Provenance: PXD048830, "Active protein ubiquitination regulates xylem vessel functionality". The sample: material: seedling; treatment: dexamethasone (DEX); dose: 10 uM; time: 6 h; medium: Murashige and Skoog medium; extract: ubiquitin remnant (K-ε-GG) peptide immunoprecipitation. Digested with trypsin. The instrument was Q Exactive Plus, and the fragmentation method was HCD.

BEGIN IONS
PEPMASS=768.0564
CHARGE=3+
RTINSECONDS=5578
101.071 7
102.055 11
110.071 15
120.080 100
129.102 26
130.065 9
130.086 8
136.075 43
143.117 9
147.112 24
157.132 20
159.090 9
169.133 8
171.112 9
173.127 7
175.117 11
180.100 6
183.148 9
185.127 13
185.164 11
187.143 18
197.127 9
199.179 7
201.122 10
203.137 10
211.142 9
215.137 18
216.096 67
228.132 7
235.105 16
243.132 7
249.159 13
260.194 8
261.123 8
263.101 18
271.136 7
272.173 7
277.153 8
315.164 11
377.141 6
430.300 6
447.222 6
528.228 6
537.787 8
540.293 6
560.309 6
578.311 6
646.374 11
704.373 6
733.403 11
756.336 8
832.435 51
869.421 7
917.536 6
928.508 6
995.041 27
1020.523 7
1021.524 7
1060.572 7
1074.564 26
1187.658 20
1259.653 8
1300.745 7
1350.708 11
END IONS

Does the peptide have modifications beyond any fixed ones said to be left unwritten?
Affirmative: a diglycine remnant of ubiquitin on K11.

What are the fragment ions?
y1: 147.112
y2: 260.194
y3++: 187.143
y4: 430.300
y6: 646.374
y8: 832.435
y9: 1074.564
y9++: 537.787
y10: 1187.658
y11: 1300.745
y17++: 1020.523
b2: 263.101
b3: 377.141
y1-H2O: 129.102
y1-NH3: 130.086
a2: 235.105
int. GL-CO: 143.117
int. GL: 171.112
int. EL-CO: 215.137
int. EL: 243.132
E immonium: 102.055
F immonium: 120.080
Y immonium: 136.075

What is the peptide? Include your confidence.
FDNSYFVELLK[GG]GESEGLLK
Chance of being right: 0.99

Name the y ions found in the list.
y1, y2, y3, y4, y6, y8, y9, y10, y11 and y17.

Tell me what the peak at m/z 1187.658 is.
The signal at m/z 1187.658 corresponds to y10, namely the last 10 residues (LKGESEGLLK), charge 1+.

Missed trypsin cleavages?
None were missed.

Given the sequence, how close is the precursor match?
The error is -2.4 ppm, given a calculated m/z of 768.0582.